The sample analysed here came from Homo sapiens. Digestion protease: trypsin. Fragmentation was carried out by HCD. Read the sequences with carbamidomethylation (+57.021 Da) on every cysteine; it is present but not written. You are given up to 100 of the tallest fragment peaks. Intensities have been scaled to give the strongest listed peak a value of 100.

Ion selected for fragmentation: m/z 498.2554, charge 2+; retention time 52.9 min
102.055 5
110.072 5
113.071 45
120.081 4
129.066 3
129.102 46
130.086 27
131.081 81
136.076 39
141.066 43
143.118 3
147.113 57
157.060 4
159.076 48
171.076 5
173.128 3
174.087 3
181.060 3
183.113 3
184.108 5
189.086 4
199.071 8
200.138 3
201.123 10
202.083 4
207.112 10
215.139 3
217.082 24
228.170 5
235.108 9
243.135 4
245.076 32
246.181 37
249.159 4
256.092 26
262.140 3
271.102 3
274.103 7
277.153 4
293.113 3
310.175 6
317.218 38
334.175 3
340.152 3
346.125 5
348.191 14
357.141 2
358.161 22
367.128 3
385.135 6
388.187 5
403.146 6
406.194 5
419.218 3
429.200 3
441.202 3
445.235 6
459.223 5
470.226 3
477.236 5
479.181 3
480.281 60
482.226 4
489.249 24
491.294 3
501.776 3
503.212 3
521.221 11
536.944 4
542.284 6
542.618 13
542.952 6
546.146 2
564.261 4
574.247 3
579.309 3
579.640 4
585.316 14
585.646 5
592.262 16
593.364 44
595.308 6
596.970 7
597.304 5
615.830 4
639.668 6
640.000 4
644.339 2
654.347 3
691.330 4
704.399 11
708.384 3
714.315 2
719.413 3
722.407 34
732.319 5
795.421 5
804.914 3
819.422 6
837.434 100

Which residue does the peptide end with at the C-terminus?
K = lysine.

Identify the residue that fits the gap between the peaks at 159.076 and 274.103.
Subtraction gives 115.027, which matches the residue mass of aspartate (D) (115.027).

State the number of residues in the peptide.
9 residues long.

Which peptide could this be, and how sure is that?
- GTDELYAVK - 99%

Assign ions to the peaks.
102.055 imm(E), 129.102 y1-H2O, 130.086 y1-NH3, 131.081 a2, 136.076 imm(Y), 141.066 b2-H2O, 147.113 y1, 159.076 b2, 189.086 int TD-CO, 199.071 int TD-H2O, 207.112 int YA-CO, 215.139 int EL-CO, 217.082 int TD, 228.170 y2-H2O, 235.108 int YA, 243.135 int EL, 245.076 int DE, 246.181 y2, 249.159 int LY-CO, 256.092 b3-H2O, 274.103 b3, 277.153 int LY, 317.218 y3, 334.175 int YAV, 340.152 int DEL-H2O, 346.125 int TDE, 348.191 int LYA, 358.161 int DEL, 385.135 b4-H2O, 388.187 int ELY-H2O, 403.146 b4, 406.194 int ELY, 419.218 y7^2+, 477.236 int ELYA, 480.281 y4, 489.249 p-H2O^2+, 521.221 int DELY, 593.364 y5, 704.399 y6-H2O, 722.407 y6, 732.319 b7-H2O, 819.422 y7-H2O, 837.434 y7

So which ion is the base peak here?
m/z 837.434: y7, the last 7 residues (DELYAVK), charge 1+.

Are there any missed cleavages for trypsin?
The peptide contains none.

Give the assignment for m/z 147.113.
The ion y1 gives the peak at m/z 147.113; it corresponds to the last residue (K), charge 1+.

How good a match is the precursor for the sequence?
Calculated m/z: 498.2558; error: -0.9 ppm.